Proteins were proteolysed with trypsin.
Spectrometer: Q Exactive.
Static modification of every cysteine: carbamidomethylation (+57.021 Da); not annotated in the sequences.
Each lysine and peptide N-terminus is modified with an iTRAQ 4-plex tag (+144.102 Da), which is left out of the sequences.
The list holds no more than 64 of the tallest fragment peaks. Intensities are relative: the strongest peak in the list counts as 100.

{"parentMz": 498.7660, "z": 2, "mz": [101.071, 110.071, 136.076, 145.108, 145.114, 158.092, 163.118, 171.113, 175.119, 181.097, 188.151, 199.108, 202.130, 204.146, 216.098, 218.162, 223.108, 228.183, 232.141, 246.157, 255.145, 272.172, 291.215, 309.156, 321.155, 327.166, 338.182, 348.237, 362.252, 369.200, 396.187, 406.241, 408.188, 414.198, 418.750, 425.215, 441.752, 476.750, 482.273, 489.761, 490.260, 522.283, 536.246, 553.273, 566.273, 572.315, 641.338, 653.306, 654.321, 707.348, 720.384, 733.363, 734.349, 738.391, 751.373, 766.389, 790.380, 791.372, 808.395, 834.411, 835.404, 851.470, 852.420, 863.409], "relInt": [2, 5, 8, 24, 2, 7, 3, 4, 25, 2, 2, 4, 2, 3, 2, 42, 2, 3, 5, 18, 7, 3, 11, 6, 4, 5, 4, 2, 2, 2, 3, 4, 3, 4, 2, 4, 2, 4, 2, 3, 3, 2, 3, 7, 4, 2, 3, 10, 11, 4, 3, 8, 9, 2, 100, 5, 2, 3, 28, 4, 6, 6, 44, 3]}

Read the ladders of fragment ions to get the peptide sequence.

The neutral mass of the precursor (m/z 498.7660, 2+) is 995.517 Da.

y fragments, read from the C-terminus, starting with one water and one proton (19.018):
y1 175.119: +156.101 = R
y2 338.182: +163.063 = Y
y3 425.215: +87.033 = S
y4 553.273: +128.058 = Q
y5 654.321: +101.048 = T
y6 751.373: +97.052 = P
Interval from the last y ion to the full peptide (MH+): 245.15 = T with the terminal +144.10

b series, reading in from the N-terminus, initial value a proton (1.007):
b1 246.157: +245.150 = T with the terminal +144.10
b ion 572.315: +326.158 = residues left unassigned
Difference between MH+ less water and the last b ion: 406.20 = residues left unassigned

The peptide matched here is TPTQSYR; its mass is calculated as 995.516 Da.

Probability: 0.99
Fragment assignments:
101.071  imm. Q
136.076  imm. Y
145.108  intact tag
158.092  y1-NH3
171.113  PT-CO internal
175.119  y1
181.097  PT-H2O internal
199.108  PT internal
216.098  QS internal
218.162  a1
246.157  b1
309.156  PTQ-H2O internal
321.155  y2-NH3
327.166  PTQ internal
338.182  y2
408.188  y3-NH3
414.198  PTQS internal
425.215  y3
489.761  prec-H2O²⁺
490.260  prec-H2O²⁺ isotope
536.246  y4-NH3
553.273  y4
572.315  b4
641.338  b5-H2O
654.321  y5
733.363  y6-H2O
734.349  y6-NH3
751.373  y6